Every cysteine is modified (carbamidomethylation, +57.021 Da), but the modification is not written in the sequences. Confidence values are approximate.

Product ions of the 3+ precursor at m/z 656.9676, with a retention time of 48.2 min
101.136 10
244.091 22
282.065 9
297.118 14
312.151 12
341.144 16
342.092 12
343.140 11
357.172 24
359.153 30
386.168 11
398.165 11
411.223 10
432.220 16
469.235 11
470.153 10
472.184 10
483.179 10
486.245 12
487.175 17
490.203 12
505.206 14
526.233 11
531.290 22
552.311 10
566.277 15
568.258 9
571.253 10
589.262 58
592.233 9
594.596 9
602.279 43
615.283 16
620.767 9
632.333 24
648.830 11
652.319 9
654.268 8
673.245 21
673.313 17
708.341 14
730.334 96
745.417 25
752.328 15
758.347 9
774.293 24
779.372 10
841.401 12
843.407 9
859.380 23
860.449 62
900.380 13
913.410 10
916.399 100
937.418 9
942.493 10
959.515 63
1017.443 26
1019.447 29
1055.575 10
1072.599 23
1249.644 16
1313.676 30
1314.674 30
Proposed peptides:
- ETQMVYSITGEGADQDPK, probability 0.99
Mods: none | Calculated monoisotopic mass: 1967.8782 Da | Precursor mass error: +1.4 ppm | Explained intensity: 38% | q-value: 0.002 | Measured neutral mass: 1967.881 Da
Ion assignments:
* 916.399 = y9
* 730.334 = y7
* 589.262 = b5
* 602.279 = y5
* 359.153 = b3
* 1017.443 = y10
* 859.380 = y8
* 244.091 = internal GEG
* 673.313 = y6
* 341.144 = b3-H2O
* 752.328 = b6
* 490.203 = b4
* 469.235 = y4-H2O
* 571.253 = b5-H2O
* 472.184 = b4-H2O

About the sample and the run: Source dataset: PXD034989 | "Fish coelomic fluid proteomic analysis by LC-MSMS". Peptides were produced with trypsin as the protease. Spectra were acquired on timsTOF Pro.